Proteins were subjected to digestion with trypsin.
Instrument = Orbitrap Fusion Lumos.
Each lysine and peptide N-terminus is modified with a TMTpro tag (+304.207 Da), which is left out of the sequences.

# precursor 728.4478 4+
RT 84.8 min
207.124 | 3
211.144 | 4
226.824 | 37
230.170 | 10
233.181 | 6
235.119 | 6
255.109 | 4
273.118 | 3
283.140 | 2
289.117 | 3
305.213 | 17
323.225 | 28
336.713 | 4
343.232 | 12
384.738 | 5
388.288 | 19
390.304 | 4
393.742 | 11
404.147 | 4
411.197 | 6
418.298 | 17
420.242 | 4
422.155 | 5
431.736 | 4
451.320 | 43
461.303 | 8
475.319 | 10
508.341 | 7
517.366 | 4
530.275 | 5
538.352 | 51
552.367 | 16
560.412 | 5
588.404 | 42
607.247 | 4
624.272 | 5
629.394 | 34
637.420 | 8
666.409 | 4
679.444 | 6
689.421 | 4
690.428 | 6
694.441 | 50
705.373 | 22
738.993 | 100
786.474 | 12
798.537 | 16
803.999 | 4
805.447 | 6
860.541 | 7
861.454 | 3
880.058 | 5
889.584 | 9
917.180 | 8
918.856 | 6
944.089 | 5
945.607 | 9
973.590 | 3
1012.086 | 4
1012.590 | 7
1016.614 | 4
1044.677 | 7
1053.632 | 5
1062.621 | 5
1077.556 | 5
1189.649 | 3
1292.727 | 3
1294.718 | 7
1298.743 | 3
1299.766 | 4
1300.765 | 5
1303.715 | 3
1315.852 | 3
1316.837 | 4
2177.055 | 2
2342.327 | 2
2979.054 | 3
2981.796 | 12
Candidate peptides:
  LGLPLFVKPANQGSSVGVSK | 0.99
PTMs: only the fixed ones
Chemical formula: C115[13C]21H227N27[15N]6O35
Calculated mass: 2909.7524 Da
Precursor error: +3.3 ppm
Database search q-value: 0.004
Neutral mass: 2909.762 Da
Order taken from the database: P4-L5, P9-N11, G13-V16
Fragment ions: {"451.320": "y1", "538.352": "y2", "637.420": "y3", "694.441": "y4", "418.298": "b1", "475.319": "b2", "588.404": "b3", "798.537": "b5", "945.607": "b6", "1044.677": "b7", "738.993": "b8 2+", "880.058": "b11 2+", "944.089": "b12 2+", "390.304": "a1", "560.412": "a3", "211.144": "int. LP", "255.109": "int. QGS-H2O", "273.118": "int. QGS", "283.140": "int. PAN", "411.197": "int. PANQ", "679.444": "int. FVK", "889.584": "int. PLFVK", "305.213": "tag ion"}